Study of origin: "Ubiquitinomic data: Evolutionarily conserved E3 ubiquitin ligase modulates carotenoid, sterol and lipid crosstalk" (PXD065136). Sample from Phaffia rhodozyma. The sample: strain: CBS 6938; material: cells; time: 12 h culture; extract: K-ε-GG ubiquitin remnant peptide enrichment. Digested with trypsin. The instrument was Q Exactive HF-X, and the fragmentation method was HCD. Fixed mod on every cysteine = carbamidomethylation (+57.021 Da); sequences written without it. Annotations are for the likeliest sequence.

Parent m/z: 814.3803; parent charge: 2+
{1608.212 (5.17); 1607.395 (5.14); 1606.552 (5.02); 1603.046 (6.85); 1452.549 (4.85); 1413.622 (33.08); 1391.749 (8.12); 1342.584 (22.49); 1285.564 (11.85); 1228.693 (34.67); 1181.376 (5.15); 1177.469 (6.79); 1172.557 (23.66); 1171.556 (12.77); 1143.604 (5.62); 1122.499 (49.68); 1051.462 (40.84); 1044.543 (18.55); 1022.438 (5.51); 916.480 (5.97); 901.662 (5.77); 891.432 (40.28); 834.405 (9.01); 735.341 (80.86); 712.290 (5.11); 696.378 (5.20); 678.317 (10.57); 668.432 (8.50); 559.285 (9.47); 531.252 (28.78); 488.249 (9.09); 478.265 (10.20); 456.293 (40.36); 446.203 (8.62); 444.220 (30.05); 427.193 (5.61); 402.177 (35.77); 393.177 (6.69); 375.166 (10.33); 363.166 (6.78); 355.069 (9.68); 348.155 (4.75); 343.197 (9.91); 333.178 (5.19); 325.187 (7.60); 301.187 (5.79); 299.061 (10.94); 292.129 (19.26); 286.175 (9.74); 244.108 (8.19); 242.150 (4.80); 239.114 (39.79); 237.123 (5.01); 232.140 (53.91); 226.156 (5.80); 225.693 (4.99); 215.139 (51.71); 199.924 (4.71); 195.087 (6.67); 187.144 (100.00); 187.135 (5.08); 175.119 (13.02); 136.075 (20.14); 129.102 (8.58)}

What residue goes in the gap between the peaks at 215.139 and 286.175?
Between the peaks lies a gap of 71.036, matching alanine (A), for which the residue mass is 71.037.

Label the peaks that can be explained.
175.12: y1, 232.14: y2, 444.22: y4, 531.25: y5, 678.32: y6, 735.34: y7, 834.41: y8, 891.43: y9, 1051.46: y10, 1122.50: y11, 1285.56: y12, 1342.58: y13, 1413.62: y14, 215.14: b2, 286.18: b3, 343.20: b4, 427.19: y4-NH3, 325.19: b4-H2O, 488.25: b5-H2O, 559.29: b6-H2O, 187.14: a2, 242.15: int. IAG, 292.13: int. AGY, 363.17: int. AGYA, 136.08: Y immonium

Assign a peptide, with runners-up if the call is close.
TIAGYACGVGFSPDGR (confidence 99%)

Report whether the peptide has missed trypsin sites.
Missed sites: 0.

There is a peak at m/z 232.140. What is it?
m/z 232.140 is due to y2, that is, the last 2 residues (GR), charge 1+.

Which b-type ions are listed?
b2, b3 and b4.

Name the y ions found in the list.
y1, y2, y4, y5, y6, y7, y8, y9, y10, y11, y12, y13 and y14.